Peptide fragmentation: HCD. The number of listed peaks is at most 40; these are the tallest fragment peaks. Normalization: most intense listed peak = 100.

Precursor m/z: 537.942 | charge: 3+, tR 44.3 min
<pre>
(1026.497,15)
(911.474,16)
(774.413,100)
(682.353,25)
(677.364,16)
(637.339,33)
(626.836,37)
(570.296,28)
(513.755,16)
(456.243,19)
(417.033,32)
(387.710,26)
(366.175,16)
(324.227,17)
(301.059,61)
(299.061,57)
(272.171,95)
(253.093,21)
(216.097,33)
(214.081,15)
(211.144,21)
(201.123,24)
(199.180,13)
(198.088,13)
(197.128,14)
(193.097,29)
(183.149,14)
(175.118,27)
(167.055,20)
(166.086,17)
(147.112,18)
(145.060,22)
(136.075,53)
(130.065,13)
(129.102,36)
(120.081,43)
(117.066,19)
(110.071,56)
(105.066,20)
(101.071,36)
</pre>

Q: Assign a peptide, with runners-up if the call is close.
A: GSSQLIDHPYLEPR [0.99]

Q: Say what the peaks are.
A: 101.071 [imm(Q)]; 110.071 [imm(H)]; 117.066 [a(2)]; 136.075 [imm(Y)]; 145.060 [b(2)]; 175.118 [y(1)]; 198.088 [int. SQ-H2O]; 214.081 [b(3)-H2O]; 216.097 [int. SQ]; 253.093 [int. DH]; 272.171 [y(2)]; 366.175 [int. IDH]; 387.710 [y(6)²⁺]; 456.243 [y(7)²⁺]; 513.755 [y(8)²⁺]; 570.296 [y(9)²⁺]; 626.836 [y(10)²⁺]; 677.364 [y(5)]; 682.353 [y(11)-NH3²⁺]; 774.413 [y(6)]; 911.474 [y(7)]; 1026.497 [y(8)]

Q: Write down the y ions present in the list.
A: y1, y2, y5, y6, y7, y8, y9 and y10.